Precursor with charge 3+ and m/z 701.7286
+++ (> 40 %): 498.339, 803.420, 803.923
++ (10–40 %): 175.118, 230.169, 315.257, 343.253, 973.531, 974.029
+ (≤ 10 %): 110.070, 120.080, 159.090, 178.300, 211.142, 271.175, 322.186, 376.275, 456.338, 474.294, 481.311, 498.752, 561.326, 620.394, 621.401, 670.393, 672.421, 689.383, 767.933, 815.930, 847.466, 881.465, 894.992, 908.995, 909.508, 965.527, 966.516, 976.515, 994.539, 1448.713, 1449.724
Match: [+229.1629]-IMSQWEEK[+229.1629]DPLLR [confident]
PTMs: a TMT 6/10/11-plex tag on the N-terminus and a TMT 6/10/11-plex tag on K8
Molecular formula: C89[13C]8H157N21[15N]2O26S
Theoretical neutral mass: 2102.1600 Da
Share of listed intensity explained: 67%
Neutral mass: 2102.164 Da
Order taken from the database: W5-D9, P10-L12
Peak labels:
| m/z | ion |
|---|---|
| 159.09 | immonium W |
| 175.12 | y_1 |
| 211.14 | internal-PL |
| 230.17 | cleaved tag |
| 271.18 | y_2-NH3 |
| 315.26 | a_1 |
| 343.25 | b_1 |
| 474.29 | b_2 |
| 481.31 | y_4-NH3 |
| 498.34 | y_4 |
| 561.33 | b_3 |
| 689.38 | b_4 |
| 803.42 | b_9++ |
| 803.92 | b_9++ isotope |

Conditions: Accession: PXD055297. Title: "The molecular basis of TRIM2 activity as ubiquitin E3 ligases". Species listed for the study: Homo sapiens and Mus musculus. Recorded for this sample: method: TMT isobaric labelling, high pH reversed-phase fractionation, nanoLC-MS/MS DDA; fraction: fraction 3. Protein cleavage by trypsin. Fragmentation technique: HCD.